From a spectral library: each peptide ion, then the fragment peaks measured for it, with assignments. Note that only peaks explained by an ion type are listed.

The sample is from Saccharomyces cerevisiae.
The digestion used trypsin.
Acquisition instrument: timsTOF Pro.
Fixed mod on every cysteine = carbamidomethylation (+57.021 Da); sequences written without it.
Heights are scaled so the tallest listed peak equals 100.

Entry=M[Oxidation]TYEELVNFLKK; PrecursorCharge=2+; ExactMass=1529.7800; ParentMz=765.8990
Product m/z    Int. [%]       label
===================================
    275.208           4          y2
    394.142           5      b3-H2O
    412.150           2          b3
    518.336           2      y4-NH3
    541.192           2          b4
    632.850           2   y10-H2O++
    649.402           8          y5
    670.243           2          b5
    733.899           9 precursor-CH4SO++
    748.474           4          y6
    756.888           4 precursor-H2O++
    861.560           5          y7
    882.382           3          b7
    996.422           2          b8
   1101.635           2      y9-H2O
   1530.784         100   precursor
$$$$
Posterior probability: 0.99